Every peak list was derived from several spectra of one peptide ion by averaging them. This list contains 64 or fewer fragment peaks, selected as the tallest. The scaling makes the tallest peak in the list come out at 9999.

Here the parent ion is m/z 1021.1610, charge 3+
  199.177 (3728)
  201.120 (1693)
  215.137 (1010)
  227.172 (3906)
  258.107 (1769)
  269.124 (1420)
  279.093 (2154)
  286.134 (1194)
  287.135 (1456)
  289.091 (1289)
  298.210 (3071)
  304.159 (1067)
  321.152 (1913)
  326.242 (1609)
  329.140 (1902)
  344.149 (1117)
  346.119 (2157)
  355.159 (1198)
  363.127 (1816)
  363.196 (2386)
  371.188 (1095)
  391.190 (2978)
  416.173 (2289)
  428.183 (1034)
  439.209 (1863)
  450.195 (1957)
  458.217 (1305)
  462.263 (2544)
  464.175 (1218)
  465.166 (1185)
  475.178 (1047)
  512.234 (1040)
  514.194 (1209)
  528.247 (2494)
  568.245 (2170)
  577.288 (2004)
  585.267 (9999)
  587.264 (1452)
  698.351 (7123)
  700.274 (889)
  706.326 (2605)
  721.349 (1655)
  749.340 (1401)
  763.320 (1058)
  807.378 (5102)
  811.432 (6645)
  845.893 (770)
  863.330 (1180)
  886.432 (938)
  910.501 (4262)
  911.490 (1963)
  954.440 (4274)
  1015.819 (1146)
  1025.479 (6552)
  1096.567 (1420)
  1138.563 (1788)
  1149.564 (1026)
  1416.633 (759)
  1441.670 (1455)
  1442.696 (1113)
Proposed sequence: GGAYTGEISAEQLVDIGC[+57.0215]QW[+15.9949]VILGHSER 0.90
Calculated mass: 3060.4611 Da
Matched intensity: 42%
Stretches of unproven order: G1-T5, G6-I8, S9-W20, E27-R28
Ions assigned: int. DIG at 286.134 | y2-NH3 at 287.135 | y2 at 304.159 | int. VIL at 326.242 | int. AEQ at 329.140 | int. GC[+57.0215]Q at 346.119 | int. EQL at 371.188 | y3 at 391.190 | int. SAEQ at 416.173 | b5 at 450.195 | y4 at 528.247 | y5-NH3 at 568.245 | y5 at 585.267 | y6 at 698.351 | a8 at 721.349 | b8 at 749.340 | y7 at 811.432 | y8 at 910.501 | y8 M+1 at 911.490

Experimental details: Source organism: Zea mays. Ion dissociation was performed by CID.